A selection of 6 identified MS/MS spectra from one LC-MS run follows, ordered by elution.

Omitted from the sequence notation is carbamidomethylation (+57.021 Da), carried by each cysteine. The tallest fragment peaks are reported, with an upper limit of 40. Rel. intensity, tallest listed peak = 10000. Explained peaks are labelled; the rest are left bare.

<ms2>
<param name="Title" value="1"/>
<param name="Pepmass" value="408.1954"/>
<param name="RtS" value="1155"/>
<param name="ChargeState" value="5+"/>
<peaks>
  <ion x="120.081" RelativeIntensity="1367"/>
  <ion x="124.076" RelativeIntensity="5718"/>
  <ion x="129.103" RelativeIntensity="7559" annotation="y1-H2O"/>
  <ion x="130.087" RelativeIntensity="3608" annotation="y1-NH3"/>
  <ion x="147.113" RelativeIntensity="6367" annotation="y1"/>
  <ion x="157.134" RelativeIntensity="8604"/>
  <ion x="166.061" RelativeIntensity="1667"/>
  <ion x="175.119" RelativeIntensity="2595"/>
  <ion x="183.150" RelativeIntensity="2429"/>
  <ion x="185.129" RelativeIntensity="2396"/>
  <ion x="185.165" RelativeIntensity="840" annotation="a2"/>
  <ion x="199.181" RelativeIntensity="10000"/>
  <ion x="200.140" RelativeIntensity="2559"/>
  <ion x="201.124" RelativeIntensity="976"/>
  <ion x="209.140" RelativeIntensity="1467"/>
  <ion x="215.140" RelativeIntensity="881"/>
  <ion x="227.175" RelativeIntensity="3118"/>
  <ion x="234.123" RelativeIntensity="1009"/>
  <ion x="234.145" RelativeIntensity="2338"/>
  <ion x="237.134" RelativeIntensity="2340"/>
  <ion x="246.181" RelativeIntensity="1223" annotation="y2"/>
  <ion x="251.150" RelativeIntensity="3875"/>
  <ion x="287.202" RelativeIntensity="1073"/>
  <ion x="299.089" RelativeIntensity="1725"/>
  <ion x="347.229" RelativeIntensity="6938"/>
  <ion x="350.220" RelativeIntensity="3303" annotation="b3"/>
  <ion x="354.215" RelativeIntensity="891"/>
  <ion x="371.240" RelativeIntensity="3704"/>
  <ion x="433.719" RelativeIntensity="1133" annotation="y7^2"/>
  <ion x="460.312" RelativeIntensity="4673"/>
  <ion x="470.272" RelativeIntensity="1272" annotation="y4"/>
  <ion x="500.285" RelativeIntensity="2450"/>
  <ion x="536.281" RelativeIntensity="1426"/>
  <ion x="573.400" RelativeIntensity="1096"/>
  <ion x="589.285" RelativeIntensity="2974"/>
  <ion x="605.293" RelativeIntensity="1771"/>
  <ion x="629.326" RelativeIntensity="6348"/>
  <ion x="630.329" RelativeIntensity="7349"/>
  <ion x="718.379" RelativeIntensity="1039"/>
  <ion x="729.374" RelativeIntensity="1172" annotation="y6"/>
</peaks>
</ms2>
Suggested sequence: VIHVEGM(ox)TCQHCVSHVK - high, 90%
Theoretical neutral mass: 2035.9390 Da | Precursor error: +0.8 ppm

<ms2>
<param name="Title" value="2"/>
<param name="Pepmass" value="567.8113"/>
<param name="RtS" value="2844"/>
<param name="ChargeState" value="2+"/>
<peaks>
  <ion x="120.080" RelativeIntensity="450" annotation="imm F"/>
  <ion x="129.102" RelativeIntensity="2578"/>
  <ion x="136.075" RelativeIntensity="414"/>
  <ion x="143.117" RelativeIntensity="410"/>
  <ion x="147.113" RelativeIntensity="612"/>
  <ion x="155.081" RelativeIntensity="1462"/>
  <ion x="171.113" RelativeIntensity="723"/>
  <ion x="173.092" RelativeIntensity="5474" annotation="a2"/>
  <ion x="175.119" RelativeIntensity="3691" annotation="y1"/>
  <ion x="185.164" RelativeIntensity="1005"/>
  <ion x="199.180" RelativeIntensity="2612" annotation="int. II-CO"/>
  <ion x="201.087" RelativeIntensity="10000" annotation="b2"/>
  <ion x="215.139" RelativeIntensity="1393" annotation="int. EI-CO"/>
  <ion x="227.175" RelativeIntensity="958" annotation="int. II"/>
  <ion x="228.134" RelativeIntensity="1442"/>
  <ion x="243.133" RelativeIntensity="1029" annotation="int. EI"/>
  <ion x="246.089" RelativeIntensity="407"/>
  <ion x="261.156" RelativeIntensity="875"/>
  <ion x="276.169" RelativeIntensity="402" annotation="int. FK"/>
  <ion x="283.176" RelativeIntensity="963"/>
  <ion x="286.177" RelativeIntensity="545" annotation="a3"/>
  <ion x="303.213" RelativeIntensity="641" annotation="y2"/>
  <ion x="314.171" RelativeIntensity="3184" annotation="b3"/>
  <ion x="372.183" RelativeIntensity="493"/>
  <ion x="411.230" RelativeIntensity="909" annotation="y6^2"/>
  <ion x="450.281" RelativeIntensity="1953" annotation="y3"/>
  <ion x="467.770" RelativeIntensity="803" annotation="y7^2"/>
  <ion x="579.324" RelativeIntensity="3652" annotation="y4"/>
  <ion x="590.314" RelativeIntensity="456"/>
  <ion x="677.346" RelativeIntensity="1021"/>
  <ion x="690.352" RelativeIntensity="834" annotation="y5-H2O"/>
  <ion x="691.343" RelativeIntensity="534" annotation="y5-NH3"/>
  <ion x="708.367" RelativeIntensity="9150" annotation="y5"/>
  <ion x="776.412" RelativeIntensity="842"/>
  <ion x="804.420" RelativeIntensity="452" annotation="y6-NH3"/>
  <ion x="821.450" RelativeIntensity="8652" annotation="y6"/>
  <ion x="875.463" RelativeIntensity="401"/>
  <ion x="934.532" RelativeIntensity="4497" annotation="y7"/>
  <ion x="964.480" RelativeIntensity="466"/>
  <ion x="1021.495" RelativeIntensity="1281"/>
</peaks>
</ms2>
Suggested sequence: AEIIEEFKR - very high, 99%
Theoretical neutral mass: 1133.6081 Da | Precursor error: -0.0 ppm

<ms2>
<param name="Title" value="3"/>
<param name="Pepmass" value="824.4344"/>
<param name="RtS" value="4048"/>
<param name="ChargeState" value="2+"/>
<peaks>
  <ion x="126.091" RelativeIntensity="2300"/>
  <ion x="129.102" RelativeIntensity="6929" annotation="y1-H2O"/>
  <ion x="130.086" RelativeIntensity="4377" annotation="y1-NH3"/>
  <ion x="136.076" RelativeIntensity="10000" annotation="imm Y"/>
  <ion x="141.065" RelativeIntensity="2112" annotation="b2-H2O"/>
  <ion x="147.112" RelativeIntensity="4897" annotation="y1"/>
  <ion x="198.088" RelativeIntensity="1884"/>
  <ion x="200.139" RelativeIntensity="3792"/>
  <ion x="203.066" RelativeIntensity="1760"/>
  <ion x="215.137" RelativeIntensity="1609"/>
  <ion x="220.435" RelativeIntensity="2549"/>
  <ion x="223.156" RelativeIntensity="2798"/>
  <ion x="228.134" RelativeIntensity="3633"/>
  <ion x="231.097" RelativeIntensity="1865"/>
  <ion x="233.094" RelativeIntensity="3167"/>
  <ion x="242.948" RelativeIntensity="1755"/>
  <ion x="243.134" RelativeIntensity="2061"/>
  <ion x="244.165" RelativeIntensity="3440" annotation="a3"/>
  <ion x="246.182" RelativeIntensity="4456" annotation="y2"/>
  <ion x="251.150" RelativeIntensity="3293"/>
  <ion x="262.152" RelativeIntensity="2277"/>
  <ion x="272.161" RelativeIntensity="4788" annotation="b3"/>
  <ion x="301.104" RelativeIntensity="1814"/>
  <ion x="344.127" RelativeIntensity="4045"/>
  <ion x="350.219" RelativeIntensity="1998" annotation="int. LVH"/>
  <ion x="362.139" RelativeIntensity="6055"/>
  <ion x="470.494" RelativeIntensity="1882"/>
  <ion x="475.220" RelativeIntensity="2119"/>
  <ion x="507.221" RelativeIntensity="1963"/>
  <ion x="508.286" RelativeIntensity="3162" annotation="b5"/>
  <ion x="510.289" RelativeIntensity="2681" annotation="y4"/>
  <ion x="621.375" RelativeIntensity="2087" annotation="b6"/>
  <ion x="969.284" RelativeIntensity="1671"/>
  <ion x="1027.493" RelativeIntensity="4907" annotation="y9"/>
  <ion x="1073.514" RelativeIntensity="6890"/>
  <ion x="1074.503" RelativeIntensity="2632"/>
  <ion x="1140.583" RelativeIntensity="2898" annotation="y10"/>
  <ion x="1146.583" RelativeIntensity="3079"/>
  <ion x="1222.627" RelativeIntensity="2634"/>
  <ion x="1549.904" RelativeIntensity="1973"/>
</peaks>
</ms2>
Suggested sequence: TGLVHISEVSDTYVK - high, 90%
Theoretical neutral mass: 1646.8516 Da | Precursor error: +1.6 ppm

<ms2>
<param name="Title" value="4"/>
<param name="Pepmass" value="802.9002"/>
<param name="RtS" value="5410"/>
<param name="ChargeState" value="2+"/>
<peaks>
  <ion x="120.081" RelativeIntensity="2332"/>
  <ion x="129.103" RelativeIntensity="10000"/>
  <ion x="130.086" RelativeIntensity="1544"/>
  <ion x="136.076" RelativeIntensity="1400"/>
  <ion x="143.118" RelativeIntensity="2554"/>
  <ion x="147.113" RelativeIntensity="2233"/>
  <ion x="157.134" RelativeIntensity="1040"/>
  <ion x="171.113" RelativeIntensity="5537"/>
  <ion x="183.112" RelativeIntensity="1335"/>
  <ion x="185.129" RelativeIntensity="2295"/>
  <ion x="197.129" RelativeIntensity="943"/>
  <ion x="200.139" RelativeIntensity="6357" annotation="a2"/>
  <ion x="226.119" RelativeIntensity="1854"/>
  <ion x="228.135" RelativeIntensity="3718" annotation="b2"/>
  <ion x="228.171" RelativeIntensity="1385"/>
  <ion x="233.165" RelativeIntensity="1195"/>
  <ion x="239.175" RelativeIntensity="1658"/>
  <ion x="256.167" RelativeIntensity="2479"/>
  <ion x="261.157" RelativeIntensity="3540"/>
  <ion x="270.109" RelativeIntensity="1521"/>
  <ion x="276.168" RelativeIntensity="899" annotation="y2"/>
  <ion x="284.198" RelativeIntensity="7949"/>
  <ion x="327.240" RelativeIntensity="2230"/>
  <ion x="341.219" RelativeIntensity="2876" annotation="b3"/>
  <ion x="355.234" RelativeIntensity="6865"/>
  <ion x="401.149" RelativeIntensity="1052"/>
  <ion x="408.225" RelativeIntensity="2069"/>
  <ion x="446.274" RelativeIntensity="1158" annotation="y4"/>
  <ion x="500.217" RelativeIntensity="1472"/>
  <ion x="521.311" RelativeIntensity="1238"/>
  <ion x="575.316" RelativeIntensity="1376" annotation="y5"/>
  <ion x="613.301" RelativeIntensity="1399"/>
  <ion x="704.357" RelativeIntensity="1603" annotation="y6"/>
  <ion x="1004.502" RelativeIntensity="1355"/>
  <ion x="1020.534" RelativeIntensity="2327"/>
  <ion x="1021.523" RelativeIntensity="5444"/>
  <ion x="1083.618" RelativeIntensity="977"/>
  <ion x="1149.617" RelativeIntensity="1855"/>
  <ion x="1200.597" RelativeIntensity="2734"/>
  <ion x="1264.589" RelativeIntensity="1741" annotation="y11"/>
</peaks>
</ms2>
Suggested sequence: NLIGM(ox)NELEEAVTR - high, 90%
Theoretical neutral mass: 1603.7876 Da | Precursor error: -1.1 ppm

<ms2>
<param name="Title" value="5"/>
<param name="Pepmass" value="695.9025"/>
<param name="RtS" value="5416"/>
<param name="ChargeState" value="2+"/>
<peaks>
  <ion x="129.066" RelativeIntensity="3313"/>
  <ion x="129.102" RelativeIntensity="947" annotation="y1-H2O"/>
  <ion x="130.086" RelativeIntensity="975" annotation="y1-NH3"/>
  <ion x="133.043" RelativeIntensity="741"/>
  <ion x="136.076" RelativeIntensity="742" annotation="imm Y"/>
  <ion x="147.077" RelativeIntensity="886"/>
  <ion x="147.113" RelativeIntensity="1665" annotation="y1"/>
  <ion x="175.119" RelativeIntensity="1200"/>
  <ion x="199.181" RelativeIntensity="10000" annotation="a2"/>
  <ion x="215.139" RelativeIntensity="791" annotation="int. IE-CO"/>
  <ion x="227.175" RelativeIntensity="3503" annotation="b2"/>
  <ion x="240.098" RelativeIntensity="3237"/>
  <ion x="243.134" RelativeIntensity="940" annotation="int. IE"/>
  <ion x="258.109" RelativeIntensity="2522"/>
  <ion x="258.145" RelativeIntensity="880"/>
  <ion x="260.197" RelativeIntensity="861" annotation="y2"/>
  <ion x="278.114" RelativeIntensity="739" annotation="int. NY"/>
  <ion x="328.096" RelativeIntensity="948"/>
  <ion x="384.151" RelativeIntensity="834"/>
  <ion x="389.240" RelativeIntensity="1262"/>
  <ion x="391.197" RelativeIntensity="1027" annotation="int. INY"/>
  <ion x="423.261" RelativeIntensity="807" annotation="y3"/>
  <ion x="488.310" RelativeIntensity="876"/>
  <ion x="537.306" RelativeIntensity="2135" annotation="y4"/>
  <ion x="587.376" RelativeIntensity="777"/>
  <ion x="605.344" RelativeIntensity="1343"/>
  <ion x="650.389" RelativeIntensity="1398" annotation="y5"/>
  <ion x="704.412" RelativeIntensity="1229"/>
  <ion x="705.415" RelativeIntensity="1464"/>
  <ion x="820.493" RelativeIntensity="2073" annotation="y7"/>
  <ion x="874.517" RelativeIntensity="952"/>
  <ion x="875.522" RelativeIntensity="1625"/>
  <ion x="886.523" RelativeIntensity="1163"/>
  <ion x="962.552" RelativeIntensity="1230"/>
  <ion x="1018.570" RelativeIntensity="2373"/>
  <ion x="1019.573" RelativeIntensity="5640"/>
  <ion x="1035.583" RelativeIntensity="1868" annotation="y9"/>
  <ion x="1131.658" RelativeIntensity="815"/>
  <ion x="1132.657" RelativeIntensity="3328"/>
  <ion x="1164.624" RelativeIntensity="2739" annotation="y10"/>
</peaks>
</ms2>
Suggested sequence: IIESQGLINYIK - very high, 99%
Theoretical neutral mass: 1389.7868 Da | Precursor error: +2.6 ppm
Apparently also in the isolation window: EQIGSGLVTVMVR (2+, m/z 694.88): 175.12 y1, 258.11 b2, 605.34 y5, 704.41 y6, 874.52 y8, 1018.57 y10, 1131.66 y11

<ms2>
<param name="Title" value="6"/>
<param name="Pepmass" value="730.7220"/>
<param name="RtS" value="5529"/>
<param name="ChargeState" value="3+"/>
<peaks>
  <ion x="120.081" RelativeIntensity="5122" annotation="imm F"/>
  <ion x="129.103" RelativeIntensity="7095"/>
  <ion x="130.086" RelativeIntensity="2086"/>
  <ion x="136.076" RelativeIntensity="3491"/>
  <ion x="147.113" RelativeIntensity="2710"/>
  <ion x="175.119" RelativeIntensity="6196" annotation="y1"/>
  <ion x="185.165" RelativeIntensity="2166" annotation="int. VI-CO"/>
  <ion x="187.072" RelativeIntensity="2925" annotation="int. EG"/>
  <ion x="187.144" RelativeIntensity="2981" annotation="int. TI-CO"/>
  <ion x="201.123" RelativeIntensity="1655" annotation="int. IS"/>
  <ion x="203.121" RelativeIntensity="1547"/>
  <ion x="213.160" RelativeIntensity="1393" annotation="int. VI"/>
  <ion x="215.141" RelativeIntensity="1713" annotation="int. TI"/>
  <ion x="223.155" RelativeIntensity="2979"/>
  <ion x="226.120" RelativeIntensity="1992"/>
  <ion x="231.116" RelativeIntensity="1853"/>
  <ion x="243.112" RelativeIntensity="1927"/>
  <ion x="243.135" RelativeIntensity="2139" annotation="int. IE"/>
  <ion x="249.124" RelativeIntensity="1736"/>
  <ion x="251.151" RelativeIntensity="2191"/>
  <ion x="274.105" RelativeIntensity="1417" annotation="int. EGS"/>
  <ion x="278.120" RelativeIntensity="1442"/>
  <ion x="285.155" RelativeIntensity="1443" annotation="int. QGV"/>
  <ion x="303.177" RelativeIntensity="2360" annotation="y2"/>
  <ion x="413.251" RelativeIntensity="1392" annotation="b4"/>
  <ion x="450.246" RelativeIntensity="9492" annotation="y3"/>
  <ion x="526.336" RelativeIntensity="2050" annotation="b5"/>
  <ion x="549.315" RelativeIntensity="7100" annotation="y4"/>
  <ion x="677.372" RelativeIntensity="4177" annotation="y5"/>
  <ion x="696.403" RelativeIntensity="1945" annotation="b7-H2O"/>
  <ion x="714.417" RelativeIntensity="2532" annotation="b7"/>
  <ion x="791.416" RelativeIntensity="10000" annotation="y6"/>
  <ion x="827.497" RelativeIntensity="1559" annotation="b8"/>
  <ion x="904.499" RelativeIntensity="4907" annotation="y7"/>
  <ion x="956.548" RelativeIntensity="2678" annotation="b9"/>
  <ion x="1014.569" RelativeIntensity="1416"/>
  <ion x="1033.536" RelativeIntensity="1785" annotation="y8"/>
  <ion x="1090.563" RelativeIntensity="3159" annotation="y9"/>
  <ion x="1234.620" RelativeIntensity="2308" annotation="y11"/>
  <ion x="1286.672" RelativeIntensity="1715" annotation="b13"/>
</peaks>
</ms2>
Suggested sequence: KQGVISTIEGSGEINQVFQR - very high, 99%
Theoretical neutral mass: 2189.1440 Da | Precursor error: +0.1 ppm

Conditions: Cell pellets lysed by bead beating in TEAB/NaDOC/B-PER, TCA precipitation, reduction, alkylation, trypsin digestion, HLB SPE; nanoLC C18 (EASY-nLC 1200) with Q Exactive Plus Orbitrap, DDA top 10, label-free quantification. Conditions of this sample: organism: Clostridium kluyveri-dominated enrichment culture; material: cell pellet; medium: mineral medium. Protein cleavage by trypsin. Fragmentation: HCD.